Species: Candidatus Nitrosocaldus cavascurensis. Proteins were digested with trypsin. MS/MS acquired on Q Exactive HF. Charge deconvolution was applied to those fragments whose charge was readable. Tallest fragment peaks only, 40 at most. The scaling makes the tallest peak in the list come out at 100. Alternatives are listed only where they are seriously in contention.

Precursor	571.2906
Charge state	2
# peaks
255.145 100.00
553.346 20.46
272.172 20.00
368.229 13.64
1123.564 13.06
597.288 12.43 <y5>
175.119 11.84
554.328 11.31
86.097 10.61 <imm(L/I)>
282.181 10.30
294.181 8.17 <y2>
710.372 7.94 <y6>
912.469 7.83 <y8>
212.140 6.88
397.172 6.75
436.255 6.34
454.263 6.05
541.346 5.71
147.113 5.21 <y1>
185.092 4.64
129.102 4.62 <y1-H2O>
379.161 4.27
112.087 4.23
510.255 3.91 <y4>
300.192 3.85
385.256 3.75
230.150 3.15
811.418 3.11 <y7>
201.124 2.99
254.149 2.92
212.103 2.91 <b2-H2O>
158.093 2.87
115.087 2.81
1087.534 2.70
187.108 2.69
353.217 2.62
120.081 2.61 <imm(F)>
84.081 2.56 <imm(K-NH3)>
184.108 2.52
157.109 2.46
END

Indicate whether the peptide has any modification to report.
Negative.

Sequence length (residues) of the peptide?
The peptide has 10 residues.

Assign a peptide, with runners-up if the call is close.
QTTTLSSEFK 99%

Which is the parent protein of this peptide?
Late embryogenesis abundant protein LEA-2 subgroup domain-containing protein (NCAV_1764, A0A2K5ATF5), residues 105 to 114.

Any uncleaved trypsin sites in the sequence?
No, none.

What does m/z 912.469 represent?
That peak, m/z 912.469, is y8: the last 8 residues (TTLSSEFK), charge 1+.

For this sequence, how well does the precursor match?
+0.3 ppm, based on a calculated m/z of 571.2904.